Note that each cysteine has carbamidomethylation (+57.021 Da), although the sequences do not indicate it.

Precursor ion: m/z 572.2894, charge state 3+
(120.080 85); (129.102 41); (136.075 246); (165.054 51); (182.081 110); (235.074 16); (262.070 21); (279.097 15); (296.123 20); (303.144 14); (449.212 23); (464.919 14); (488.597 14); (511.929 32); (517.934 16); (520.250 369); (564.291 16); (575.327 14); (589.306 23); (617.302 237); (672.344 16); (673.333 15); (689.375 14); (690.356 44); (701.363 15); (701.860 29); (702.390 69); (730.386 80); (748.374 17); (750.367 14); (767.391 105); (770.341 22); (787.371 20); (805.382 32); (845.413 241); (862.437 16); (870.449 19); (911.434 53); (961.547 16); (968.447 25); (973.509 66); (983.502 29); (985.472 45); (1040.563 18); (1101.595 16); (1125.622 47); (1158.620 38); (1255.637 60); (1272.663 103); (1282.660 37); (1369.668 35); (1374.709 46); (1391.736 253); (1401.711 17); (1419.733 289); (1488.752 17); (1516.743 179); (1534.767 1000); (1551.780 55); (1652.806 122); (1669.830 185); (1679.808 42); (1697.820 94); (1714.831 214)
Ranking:
  YREAPIDKKGNFNY [0.99]
PTMs: none
Elemental formula: C78H115N21O23
Theoretical neutral mass: 1713.8475 Da
Error: -0.6 ppm
Share of listed intensity explained: 74%
Backbone bonds with an ion: 12 of 13
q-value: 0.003
Order taken from the database: R2-E3
Marked peaks:
120.080 Imm-F
136.075 Imm-Y
182.081 y1
279.097 y2-NH3
296.123 y2
303.144 b2-NH3
449.212 b3
517.934 y13+++
520.250 b4
589.306 y10-H2O++
617.302 b5
701.363 b12-H2O++
701.860 b12-NH3++
702.390 a6
730.386 b6
767.391 b13++
845.413 b7
870.449 y7
968.447 y8-NH3
973.509 b8
985.472 y8
1101.595 b9
1158.620 b10
1255.637 b11-NH3
1272.663 b11
1391.736 a12
1401.711 b12-H2O
1419.733 b12
1516.743 b13-NH3
1534.767 y13-NH3
1551.780 y13

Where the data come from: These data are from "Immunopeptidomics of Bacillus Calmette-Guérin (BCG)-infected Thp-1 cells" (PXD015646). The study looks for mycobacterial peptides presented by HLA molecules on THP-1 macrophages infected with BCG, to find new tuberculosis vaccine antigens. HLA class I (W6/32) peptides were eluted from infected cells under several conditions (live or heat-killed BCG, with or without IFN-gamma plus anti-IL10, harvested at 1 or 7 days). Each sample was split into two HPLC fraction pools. Enzyme field: none; sample not digested. Analysis was carried out on Orbitrap Fusion Lumos.